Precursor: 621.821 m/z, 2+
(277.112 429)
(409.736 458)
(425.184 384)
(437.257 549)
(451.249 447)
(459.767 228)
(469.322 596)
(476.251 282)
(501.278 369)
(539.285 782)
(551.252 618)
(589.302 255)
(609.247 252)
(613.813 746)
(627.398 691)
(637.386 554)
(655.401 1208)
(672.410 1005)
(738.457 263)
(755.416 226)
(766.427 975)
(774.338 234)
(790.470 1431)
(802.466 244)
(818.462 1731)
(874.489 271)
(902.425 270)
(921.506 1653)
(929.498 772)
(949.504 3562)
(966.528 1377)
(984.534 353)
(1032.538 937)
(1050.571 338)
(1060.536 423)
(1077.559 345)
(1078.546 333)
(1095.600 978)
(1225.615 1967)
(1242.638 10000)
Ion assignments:
m/z 425.18: y3 +MQF
m/z 902.43: y6 +KWY
m/z 469.32: b4
m/z 655.40: b5 +W
m/z 818.46: b6 +Y
m/z 409.74: b6++
m/z 949.50: b7 +M
m/z 1077.56: b8 +Q
m/z 539.29: b8++
m/z 637.39: b5-H2O
m/z 1060.54: b8-NH3
m/z 627.40: a5
m/z 790.47: a6
m/z 921.51: a7
m/z 1242.64: parent
m/z 609.25: WYMQ internal
m/z 1078.55: b8 isotope
What it could be:
* RLAKWYMQF: near certain, 99%
Mods: none; Elemental formula: C60H87N15O12S; Theoretical neutral mass: 1241.6379 Da; Backbone bonds with an ion: 6 of 8; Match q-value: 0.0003; Protein: AP-2 complex subunit sigma (AP2S1, P53680); Taxon: Homo sapiens; Order taken from the database: R1-A3

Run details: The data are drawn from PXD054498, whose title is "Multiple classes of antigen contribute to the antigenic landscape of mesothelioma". The material is from Homo sapiens. Measurement was carried out with no protease digestion. Instrument | Bruker Daltonics timsTOF series.